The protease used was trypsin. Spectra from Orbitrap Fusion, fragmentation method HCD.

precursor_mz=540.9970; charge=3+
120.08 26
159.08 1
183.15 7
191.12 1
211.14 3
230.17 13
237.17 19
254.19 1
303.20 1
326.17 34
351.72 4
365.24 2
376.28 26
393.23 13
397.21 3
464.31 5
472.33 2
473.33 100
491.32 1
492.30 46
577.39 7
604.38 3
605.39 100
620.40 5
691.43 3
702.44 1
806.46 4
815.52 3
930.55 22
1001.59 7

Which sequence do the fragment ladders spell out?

Neutral mass 1619.969 Da (precursor m/z 540.9970, 3+).

y series from the C-terminal end, starting value H2O + H+ (19.018):
y1 376.28: +357.26 = K(+229.16)
y2 473.33: +97.05 = P
y3 620.40: +147.07 = F
y4 691.43: +71.03 = A
y5 806.46: +115.03 = D
From the final y ion to the whole peptide (MH+): 814.52 = a gap that this step does not resolve

From a start of one proton (1.007), the b ions read from the N-terminal end:
b1 393.23: +392.22 = Y with the terminal +229.16
b2 492.30: +99.07 = V
b3 605.39: +113.09 = L/I
b4 702.44: +97.05 = P
b5 815.52: +113.08 = L/I
b6 930.55: +115.03 = D
b7 1001.59: +71.04 = A
Delta mass, final b ion to full peptide (MH+ minus water): 601.38 = a gap that this step does not resolve

We match the spectrum to (tmt)-YVIPIDAFPK(tmt), calculated mass 1619.969 Da. Caveat: nothing in these steps tells L from I.

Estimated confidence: high
Assignments: y1 (376.28), y2 (473.33), y2++ (237.17), y3 (620.40), y4 (691.43), y5 (806.46), b1 (393.23), b2 (492.30), b3 (605.39), b4 (702.44), b5 (815.52), b6 (930.55), b7 (1001.59), a1 (365.24), a2 (464.31), a3 (577.39), IP-CO internal (183.15), IP internal (211.14), PID internal (326.17), PIDA internal (397.21), imm F (120.08), whole tag (230.17)